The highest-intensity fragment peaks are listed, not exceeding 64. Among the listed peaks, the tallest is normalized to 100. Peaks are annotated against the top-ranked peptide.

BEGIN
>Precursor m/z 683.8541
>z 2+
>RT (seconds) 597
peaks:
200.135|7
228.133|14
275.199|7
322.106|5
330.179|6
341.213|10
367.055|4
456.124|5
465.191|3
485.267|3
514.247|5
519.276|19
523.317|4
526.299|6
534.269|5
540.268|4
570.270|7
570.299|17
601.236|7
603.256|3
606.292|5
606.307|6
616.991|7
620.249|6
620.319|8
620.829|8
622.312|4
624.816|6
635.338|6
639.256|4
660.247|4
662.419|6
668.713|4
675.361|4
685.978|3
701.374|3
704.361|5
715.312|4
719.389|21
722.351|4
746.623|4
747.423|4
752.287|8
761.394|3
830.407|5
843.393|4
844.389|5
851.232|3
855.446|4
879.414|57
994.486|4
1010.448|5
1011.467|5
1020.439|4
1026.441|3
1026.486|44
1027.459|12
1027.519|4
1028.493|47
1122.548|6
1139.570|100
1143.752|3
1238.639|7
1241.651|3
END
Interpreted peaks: y9 at 1139.57, y7 at 879.41, y8 at 1026.49, y6 at 719.39, y4 at 519.28, y9^2+ at 570.30, b2 at 228.13, b3 at 341.21, y10 at 1238.64, a2 at 200.14, y9-NH3 at 1122.55, y5 at 606.31, b7-H2O at 830.41, int LFC[Carbamidomethyl]L at 534.27, b6 at 761.39, y6-H2O at 701.37
Possible sequences:
  [Carbamidomethyl]-AVLFC[Carbamidomethyl]LSEDKK, moderate
Neutral mass: 1365.694 Da

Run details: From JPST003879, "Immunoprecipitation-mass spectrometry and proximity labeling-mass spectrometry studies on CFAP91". Source species: Mus musculus. Sample details: method: nanoLC-MS/MS, timsTOF Pro. The enzyme used for digestion was trypsin.